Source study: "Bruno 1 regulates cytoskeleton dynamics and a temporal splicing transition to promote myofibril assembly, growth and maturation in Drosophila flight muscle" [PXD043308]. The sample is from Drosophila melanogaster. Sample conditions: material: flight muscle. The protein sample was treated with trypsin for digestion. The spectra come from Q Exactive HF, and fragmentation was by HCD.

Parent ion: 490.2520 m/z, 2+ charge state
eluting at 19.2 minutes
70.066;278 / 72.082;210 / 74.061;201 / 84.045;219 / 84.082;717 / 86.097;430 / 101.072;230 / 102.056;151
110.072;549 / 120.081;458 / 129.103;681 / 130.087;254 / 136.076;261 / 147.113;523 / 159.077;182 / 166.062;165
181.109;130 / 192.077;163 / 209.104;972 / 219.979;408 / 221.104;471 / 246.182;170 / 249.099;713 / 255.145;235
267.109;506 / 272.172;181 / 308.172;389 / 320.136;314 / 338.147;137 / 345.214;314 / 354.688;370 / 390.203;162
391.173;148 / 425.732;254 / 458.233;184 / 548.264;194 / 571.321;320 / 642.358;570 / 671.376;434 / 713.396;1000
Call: EHAALE(+57.02)PR (confidence 90%)
PTMs: carbamidomethylation on E6
Molecular formula: C41H66N14O14
Calculated monoisotopic mass: 978.4883 Da
Precursor mass error: +1.2 ppm
Explained intensity: 51%
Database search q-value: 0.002
Neutral mass: 978.489 Da
Order not shown by the fragments: P7-R8
Annotated peaks:
- y2, 272.172
- y3, 458.233
- y4, 571.321
- y5, 642.358
- y6, 713.396
- y7++, 425.732
- b2, 267.109
- b3, 338.147
- y2-NH3, 255.145
- b2-H2O, 249.099
- b3-H2O, 320.136
- b4-H2O, 391.173
- a1, 102.056
- int. HA-CO, 181.109
- int. HA, 209.104
- immonium P, 70.066
- immonium E-H2O, 84.045
- immonium L/I, 86.097
- immonium H, 110.072